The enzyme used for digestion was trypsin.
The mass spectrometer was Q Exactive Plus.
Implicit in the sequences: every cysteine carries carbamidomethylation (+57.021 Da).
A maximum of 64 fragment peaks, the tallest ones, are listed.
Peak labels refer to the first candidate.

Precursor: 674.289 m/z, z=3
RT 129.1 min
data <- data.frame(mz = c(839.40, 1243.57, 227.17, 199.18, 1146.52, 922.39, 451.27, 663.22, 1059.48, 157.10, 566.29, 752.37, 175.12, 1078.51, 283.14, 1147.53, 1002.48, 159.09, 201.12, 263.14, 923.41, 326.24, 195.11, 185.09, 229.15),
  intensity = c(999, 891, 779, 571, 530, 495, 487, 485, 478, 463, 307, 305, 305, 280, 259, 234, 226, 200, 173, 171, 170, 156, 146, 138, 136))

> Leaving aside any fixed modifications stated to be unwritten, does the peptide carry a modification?
No reportable modification.

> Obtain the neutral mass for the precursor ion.
(m/z − 1.00728) × 3 = 2019.845 Da.

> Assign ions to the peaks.
| m/z | ion |
|---|---|
| 175.12 | y1 |
| 451.27 | y3 |
| 566.29 | y4 |
| 752.37 | y5 |
| 839.40 | y6 |
| 1059.48 | y8 |
| 1146.52 | y9 |
| 1243.57 | y10 |
| 663.22 | b6-H2O |
| 157.10 | int. SP-CO |
| 185.09 | int. SP |
| 195.11 | int. PP |
| 159.09 | imm W |

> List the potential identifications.
CDNGFSPPSGYSWDYLR
Probability: 99%

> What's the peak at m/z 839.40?
That's y6 at m/z 839.40, in other words the last 6 residues (SWDYLR), charge 1+.

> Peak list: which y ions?
y1, y3, y4, y5, y6, y8, y9 and y10.